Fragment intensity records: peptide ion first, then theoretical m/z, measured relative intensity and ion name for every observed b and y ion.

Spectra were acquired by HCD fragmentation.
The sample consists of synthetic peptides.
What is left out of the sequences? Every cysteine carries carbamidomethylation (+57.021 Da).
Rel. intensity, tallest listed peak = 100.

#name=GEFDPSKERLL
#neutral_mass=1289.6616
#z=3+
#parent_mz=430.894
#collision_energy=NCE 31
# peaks
132.102 | 40 y1; 187.071 | 100 b2;
245.186 | 72 y2; 373.232 | 12 y6++;
421.758 | 99 y7++; 552.806 | 10 y9++;
658.425 | 19 y5; 745.457 | 40 y6;
842.509 | 23 y7
//

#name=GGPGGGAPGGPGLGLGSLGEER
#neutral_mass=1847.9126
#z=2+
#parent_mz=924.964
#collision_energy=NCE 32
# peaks
175.119 | 10 y1; 212.103 | 16 b3;
269.124 | 17 b4; 304.162 | 14 y2;
326.146 | 12 b5; 383.167 | 12 b6;
433.204 | 2 y3; 454.204 | 26 b7;
490.226 | 15 y4; 551.257 | 6 b8;
592.817 | 8 y12++; 603.310 | 8 y5;
608.279 | 3 b9; 621.328 | 5 y13++;
665.300 | 6 b10; 690.342 | 7 y6;
698.365 | 51 y15++; 733.884 | 4 y16++;
747.363 | 28 y7; 762.353 | 2 b11;
860.447 | 9 y8; 867.942 | 9 y20++;
917.469 | 45 y9; 932.458 | 3 b13;
1030.553 | 5 y10; 1087.574 | 6 y11;
1102.564 | 2 b15; 1184.627 | 25 y12;
1241.648 | 13 y13; 1298.670 | 13 y14;
1395.723 | 100 y15; 1466.760 | 5 y16;
1523.781 | 3 y17; 1580.803 | 2 y18;
1637.824 | 3 y19
//

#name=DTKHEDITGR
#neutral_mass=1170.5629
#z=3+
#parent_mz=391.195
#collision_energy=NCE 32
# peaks
175.119 | 97 y1; 232.140 | 31 y2;
306.143 | 24 b5++; 333.188 | 100 y3;
363.656 | 18 b6++; 414.204 | 43 y7++;
446.272 | 41 y4; 561.299 | 25 y5;
611.278 | 15 b5; 690.342 | 27 y6;
726.305 | 13 b6
//

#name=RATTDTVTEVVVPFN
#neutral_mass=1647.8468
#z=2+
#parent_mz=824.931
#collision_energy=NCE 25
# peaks
133.061 | 14 y1; 280.129 | 7 y2;
377.182 | 100 y3; 423.719 | 1 b8++;
476.250 | 11 y4; 488.241 | 5 b9++;
537.775 | 22 b10++; 545.268 | 2 b5;
575.319 | 1 y5; 587.309 | 16 b11++;
636.843 | 3 b12++; 646.315 | 1 b6;
685.370 | 1 b13++; 745.384 | 2 b7;
846.432 | 1 b8; 975.474 | 6 b9;
1074.543 | 8 b10; 1173.611 | 12 b11;
1272.679 | 70 b12
//

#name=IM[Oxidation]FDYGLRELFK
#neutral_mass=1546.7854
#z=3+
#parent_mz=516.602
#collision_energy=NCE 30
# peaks
147.113 | 16 y1; 261.127 | 13 b2;
294.181 | 12 y2; 407.265 | 3 y3;
408.195 | 1 b3; 431.761 | 2 y7++;
513.293 | 38 y8++; 523.222 | 1 b4;
536.308 | 1 y4; 570.806 | 15 y9++;
644.340 | 100 y10++; 692.409 | 3 y5;
717.858 | 75 y11++; 805.493 | 1 y6;
862.515 | 9 y7; 1025.578 | 9 y8;
1140.605 | 6 y9; 1254.619 | 1 b10;
1287.673 | 1 y10
//

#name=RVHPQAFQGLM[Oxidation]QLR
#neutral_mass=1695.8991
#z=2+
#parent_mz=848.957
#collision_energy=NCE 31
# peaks
175.119 | 100 y1; 256.177 | 17 b2;
393.236 | 68 b3; 416.262 | 12 y3;
511.270 | 19 b9++; 618.347 | 19 b5;
652.843 | 12 y11++; 689.384 | 28 b6;
705.359 | 15 b12++; 836.453 | 12 b7;
964.511 | 12 b8; 1134.617 | 21 b10;
1304.678 | 23 y11
//

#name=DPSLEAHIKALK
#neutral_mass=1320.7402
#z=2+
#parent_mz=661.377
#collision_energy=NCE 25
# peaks
147.113 | 9 y1; 213.087 | 2 b2;
260.197 | 3 y2; 300.119 | 6 b3;
331.234 | 4 y3; 413.203 | 1 b4;
459.329 | 4 y4; 511.821 | 3 y9++;
531.783 | 2 b10++; 542.246 | 4 b5;
555.338 | 10 y10++; 572.413 | 3 y5;
588.325 | 7 b11++; 603.864 | 100 y11++;
613.283 | 3 b6; 709.472 | 6 y6;
750.342 | 2 b7; 780.509 | 7 y7;
863.426 | 4 b8; 909.552 | 11 y8;
991.521 | 3 b9; 1022.636 | 3 y9;
1062.558 | 2 b10; 1109.668 | 4 y10;
1175.642 | 6 b11
//